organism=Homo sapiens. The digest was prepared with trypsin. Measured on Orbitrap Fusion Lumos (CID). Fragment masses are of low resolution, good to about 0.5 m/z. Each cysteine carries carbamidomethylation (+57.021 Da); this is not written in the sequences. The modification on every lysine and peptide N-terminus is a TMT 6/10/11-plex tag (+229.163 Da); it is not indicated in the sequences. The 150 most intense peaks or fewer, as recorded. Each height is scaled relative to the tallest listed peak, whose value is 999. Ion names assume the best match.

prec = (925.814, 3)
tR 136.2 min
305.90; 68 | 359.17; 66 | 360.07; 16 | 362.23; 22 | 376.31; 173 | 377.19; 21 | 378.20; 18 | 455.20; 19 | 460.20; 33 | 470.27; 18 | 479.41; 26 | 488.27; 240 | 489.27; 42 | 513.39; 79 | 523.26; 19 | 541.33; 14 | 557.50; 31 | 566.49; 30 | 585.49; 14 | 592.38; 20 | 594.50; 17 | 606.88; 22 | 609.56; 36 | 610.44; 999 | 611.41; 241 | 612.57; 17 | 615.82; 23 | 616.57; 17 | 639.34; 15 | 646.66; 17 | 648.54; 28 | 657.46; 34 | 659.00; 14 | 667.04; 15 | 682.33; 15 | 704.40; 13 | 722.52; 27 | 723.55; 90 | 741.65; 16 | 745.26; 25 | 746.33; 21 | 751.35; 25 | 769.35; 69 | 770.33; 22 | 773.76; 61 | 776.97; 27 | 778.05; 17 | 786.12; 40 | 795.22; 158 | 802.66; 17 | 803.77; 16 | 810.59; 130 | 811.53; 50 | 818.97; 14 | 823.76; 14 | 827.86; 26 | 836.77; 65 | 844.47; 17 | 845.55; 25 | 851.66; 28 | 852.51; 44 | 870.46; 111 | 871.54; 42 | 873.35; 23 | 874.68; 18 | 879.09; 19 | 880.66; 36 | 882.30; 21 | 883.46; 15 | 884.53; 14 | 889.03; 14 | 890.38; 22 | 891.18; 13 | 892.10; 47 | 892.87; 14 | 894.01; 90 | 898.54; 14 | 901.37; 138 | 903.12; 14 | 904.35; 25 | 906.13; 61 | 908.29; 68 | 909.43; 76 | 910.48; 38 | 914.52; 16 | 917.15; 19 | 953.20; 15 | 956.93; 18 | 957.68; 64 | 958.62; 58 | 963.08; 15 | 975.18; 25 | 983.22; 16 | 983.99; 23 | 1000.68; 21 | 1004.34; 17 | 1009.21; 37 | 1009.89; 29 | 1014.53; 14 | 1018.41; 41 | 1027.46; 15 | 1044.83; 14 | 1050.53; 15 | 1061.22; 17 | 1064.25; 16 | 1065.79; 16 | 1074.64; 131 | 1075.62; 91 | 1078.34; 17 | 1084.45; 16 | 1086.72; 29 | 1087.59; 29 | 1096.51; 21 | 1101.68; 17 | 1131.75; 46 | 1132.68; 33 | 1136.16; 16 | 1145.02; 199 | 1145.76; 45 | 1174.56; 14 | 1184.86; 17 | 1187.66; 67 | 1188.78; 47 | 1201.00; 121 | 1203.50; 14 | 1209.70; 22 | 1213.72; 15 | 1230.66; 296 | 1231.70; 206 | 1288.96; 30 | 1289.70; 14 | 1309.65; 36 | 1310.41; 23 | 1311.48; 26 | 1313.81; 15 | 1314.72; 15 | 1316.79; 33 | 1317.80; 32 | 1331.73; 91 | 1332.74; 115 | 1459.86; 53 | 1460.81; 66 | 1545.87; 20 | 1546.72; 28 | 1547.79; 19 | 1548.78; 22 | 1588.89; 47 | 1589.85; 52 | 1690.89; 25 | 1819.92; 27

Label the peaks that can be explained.
376.31,y1
513.39,y2
610.44,y3
723.55,y4
810.59,y5
957.68,y6
479.41,y6²⁺
1086.72,y7
1187.66,y8
1316.79,y9
1545.87,y11
851.66,y13²⁺
1145.02,y19²⁺
359.17,b1
488.27,b2
769.35,b5
870.46,b6
1230.66,b10
615.82,b10²⁺
1331.73,b11
1459.86,b12
1588.89,b13
795.22,b13²⁺
845.55,b14²⁺
1201.00,b20²⁺
852.51,b6-H2O
606.88,b10-H2O²⁺
901.37,b15-H2O²⁺ or b15-NH3²⁺
1074.64,b8 or b18-H2O²⁺
360.07,b1 iso1
377.19,y1 iso1
489.27,b2 iso1
611.41,y3 iso1
770.33,b5 iso1
811.53,y5 iso1
871.54,b6 iso1
1188.78,y8 iso1
1231.70,b10 iso1
1317.80,y9 iso1
1589.85,b13 iso1

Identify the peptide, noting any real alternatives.
1. EEPPSTGFGVTQETEFSIPHK, probability 99%

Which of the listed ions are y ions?
y1, y2, y3, y4, y5, y6, y7, y8, y9, y11, y13 and y19.

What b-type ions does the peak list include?
b1, b2, b5, b6, b10, b11, b12, b13, b14 and b20.

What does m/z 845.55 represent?
The signal at m/z 845.55 corresponds to b14²⁺, namely the first 14 residues (EEPPSTGFGVTQET), charge 2+.

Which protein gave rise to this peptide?
von Willebrand factor A domain-containing protein 8 (VWA8, A3KMH1), residues 1314 to 1334.